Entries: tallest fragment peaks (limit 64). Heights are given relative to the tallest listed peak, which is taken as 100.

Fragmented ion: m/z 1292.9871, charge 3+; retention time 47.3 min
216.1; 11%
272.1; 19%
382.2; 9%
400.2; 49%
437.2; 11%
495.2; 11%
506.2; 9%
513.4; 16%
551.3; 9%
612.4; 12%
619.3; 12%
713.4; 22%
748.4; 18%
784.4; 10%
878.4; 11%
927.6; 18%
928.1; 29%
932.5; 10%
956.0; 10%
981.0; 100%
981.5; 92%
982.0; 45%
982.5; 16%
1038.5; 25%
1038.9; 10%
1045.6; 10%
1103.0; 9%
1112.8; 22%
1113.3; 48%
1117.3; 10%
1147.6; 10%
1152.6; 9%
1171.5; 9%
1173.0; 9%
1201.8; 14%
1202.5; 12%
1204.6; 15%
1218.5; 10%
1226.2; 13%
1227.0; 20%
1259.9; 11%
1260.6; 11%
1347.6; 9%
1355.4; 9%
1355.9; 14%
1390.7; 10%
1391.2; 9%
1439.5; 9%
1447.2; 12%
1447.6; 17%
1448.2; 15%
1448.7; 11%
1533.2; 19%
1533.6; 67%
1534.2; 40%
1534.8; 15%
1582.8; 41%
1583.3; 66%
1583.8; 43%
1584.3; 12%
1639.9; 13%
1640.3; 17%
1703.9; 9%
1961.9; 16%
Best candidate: VTPSSKIVGDLAQFMVQN[Deamidated]GLSRAEAEAQAEELSFPR
Chance of being right: 85%
Alternatives: n/a
Modifications: deamidation on N18
Precursor error: +0.8 ppm
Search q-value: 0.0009
Protein match: Pyruvate carboxylase, mitochondrial (PC, P11498)
Neutral mass: 3875.939 Da
Fragment annotation: 272.1 [y2]; 506.2 [y4]; 619.3 [y5]; 748.4 [y6]; 1147.6 [y10]; 1347.6 [y12]; 1703.9 [y15]; 981.0 [y18++]; 1038.5 [y19++]; 1103.0 [y20++]; 1355.4 [y24++]; 1390.7 [y25++]; 927.6 [y25+++]; 1447.6 [y26++]; 1533.6 [y28++]; 1582.8 [y29++]; 713.4 [b7]; 784.4 [a8]

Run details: The sample analysed here came from Homo sapiens. Sample details: strain: HEK293A; material: cells; genotype: co-transfected NTD-RRP1B and CTD-PP1g split TurboID; treatment: biotin labeling; time: 4 h biotin labeling; extract: streptavidin affinity purification, on-bead digestion. Peptides were produced with trypsin as the protease. MS2 spectra: HCD, acquired on LTQ Orbitrap. Fragments were measured at unit resolution, so match them within 0.5 m/z.